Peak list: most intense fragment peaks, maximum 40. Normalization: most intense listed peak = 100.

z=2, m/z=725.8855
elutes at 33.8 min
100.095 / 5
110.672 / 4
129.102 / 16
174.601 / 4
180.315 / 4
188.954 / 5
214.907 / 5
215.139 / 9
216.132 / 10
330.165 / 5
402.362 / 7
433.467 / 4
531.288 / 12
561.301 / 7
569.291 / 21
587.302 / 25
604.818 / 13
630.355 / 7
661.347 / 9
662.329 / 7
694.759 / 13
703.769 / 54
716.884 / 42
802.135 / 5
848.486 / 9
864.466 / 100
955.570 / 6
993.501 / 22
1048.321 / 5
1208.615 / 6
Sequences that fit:
* ELSKEPHVATSPR (confidence 0.99)
Elemental formula: C62H103N19O21
Mass error: -0.8 ppm
Matched intensity: 62%
Cleavages seen: 6 of 12
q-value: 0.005
Precursor neutral mass: 1449.756 Da
Identified fragments:
- 215.14: a2
- 216.13: SK internal
- 330.17: b3
- 531.29: y5
- 561.30: y10 2+
- 569.29: b5-H2O
- 587.30: b5
- 604.82: y11 2+
- 630.36: y6
- 716.88: prec-H2O 2+
- 864.47: y8
- 993.50: y9

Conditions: Study of how the source of dietary protein changes gut microbiota composition and function in mice, using metaproteomics of fecal samples. Conventional and germ-free C57BL/6J mice were fed a series of defined diets (soy, casein, brown rice, yeast, pea, egg white protein at 20% or 40%) for one week each, with feces collected at the end of each week. Sample conditions: strain: C57BL/6J; material: feces; treatment: 20% casein protein diet. The proteins had been digested by trypsin. Acquisition details: instrument Q Exactive HF, fragmentation HCD.